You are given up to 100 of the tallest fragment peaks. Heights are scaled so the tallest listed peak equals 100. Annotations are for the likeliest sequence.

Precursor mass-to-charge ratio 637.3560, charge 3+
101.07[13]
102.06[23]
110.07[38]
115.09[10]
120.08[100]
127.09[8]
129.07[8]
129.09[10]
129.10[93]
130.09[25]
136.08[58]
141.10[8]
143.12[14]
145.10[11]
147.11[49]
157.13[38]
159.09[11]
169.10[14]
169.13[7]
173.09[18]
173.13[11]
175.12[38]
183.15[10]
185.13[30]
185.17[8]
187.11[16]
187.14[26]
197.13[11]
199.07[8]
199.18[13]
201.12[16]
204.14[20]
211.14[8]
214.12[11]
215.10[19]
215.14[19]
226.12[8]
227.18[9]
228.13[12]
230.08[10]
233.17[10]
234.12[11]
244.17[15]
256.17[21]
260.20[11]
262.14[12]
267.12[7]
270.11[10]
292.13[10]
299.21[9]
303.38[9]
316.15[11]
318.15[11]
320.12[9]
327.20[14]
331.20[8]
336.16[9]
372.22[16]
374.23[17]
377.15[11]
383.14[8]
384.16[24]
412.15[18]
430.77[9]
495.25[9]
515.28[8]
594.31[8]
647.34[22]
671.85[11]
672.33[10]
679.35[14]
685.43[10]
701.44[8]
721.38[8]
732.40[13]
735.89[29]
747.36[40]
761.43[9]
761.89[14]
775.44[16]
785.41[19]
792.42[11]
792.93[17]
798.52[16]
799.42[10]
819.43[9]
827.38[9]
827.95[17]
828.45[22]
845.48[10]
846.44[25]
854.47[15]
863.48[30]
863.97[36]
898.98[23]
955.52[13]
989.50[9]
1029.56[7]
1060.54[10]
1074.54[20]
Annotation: none made
Proposed peptide: unknown

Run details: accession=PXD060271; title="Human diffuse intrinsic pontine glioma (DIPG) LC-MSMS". The sample was prepared from Homo sapiens. Sample details: material: cells; extract: anti-Flag immunoprecipitation. The protease used was trypsin. Tandem mass spectra were obtained on Q Exactive HF by means of HCD fragmentation.